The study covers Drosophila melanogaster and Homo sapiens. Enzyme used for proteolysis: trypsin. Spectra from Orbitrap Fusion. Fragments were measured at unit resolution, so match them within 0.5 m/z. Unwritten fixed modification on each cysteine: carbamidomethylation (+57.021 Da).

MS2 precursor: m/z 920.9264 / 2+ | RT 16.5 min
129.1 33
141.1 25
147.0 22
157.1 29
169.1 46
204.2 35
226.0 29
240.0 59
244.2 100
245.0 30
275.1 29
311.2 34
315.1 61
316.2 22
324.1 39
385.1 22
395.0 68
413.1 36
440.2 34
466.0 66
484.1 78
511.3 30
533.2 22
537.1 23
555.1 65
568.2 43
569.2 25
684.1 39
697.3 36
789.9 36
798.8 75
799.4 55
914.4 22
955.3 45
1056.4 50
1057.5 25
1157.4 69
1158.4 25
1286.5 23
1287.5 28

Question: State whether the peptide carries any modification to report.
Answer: No, nothing to report.

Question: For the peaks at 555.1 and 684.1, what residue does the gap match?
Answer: Difference 129.0, in line with glutamate (E) (residue mass 129.0).

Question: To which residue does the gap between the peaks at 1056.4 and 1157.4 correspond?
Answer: The gap comes to 101.0. The residue that fits is threonine (T), residue mass 101.0.

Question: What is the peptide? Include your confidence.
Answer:
- EDPAAAETTEEEGPVAPK | 99%

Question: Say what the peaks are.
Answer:
- y1-H2O, 129.1
- y1, 147.0
- y2-H2O, 226.0
- y2, 244.2
- b2, 245.0
- y3, 315.1
- b3-H2O, 324.1
- a4, 385.1
- b4-H2O, 395.0
- b4, 413.1
- b5-H2O, 466.0
- b5, 484.1
- y5, 511.3
- b6-H2O, 537.1
- b6, 555.1
- y6, 568.2
- b7, 684.1
- y7, 697.3
- y16++, 798.8
- y9, 955.3
- y10, 1056.4
- y10 13C, 1057.5
- y11, 1157.4
- y11 13C, 1158.4
- y12, 1286.5